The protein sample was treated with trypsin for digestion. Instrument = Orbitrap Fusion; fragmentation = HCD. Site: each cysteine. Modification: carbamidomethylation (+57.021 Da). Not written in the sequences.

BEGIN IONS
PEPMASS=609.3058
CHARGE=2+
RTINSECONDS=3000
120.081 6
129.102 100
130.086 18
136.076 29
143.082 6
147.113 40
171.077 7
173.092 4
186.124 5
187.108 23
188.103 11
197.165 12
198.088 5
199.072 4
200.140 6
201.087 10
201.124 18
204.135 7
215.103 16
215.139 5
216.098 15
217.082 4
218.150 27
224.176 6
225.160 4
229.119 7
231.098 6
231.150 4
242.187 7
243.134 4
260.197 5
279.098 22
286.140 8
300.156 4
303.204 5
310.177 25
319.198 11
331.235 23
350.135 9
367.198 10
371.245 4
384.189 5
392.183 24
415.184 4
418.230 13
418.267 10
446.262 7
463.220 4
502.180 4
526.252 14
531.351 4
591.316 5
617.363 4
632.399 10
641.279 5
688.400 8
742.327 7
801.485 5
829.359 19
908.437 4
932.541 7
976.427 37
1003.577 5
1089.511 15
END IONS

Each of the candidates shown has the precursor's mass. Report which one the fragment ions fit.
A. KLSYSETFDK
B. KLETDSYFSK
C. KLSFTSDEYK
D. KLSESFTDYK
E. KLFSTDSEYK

Answer E: KLFSTDSEYK.

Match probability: 99%
Fragment annotation: y1-18 (129.10), y1 (147.11), y8 (976.43), imm(Y) (136.08), y2 (310.18), y7 (829.36), y1-17 (130.09), y9 (1089.51), y4 (526.25), y6 (742.33), b2 (242.19), imm(F) (120.08), b2-18 (224.18), y5 (641.28), b8 (908.44), y7^2+ (415.18), b3-18 (371.25), b2-17 (225.16)
Probable second peptide in the scan: NTASNVTIVTAK (2+, m/z 609.84): b2 (216.10), y2 (218.15), y3 (319.20), y4 (418.27), y5 (531.35), y6 (632.40), y9 (932.54), y10 (1003.58)